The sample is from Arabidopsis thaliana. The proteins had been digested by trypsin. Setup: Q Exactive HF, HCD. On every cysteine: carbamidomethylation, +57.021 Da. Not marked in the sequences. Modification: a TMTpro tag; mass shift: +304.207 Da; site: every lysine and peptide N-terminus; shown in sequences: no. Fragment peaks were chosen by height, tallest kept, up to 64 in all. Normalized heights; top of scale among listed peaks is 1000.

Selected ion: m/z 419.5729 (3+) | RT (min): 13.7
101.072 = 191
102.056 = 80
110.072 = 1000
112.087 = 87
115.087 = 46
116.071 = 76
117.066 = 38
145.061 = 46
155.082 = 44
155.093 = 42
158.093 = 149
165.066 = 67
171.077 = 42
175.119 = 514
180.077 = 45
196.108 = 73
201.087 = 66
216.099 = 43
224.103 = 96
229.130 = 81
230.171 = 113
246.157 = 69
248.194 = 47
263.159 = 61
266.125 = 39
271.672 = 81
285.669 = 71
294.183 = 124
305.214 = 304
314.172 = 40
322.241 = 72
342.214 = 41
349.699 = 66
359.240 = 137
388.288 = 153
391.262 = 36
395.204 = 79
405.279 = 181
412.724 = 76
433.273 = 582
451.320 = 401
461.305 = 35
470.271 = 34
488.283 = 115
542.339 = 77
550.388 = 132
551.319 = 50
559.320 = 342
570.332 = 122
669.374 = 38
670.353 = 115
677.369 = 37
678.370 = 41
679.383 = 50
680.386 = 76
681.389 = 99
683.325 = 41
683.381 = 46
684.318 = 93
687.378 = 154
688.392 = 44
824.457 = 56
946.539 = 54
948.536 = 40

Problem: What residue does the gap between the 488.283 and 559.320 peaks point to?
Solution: With a residue mass of 71.037, alanine (A) matches the gap of 71.037.

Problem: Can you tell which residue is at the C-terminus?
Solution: R (arginine).

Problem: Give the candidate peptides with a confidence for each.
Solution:
1. QHQAELAR (confidence 0.99)

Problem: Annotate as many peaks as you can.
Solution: 101.072 (immonium Q); 102.056 (immonium E); 110.072 (immonium H); 112.087 (immonium R-NH3); 158.093 (y1-NH3); 175.119 (y1); 201.087 (int(AE)); 229.130 (y2-NH3); 246.157 (y2); 266.125 (int(HQ)); 285.669 (b2++); 305.214 (whole tag); 314.172 (int(AEL)); 342.214 (y3-NH3); 349.699 (b3++); 359.240 (y3); 405.279 (a1); 412.724 (y7++); 433.273 (b1); 470.271 (y4-H2O); 488.283 (y4); 542.339 (a2); 559.320 (y5); 570.332 (b2); 669.374 (y6-H2O); 670.353 (y6-NH3); 680.386 (b3-H2O); 687.378 (y6)

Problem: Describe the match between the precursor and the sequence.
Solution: We calculate m/z 419.5725, so the error is +0.9 ppm.

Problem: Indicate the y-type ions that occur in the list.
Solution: y1, y2, y3, y4, y5, y6 and y7.

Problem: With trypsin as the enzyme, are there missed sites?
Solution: None present.

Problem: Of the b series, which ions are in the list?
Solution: b1, b2 and b3.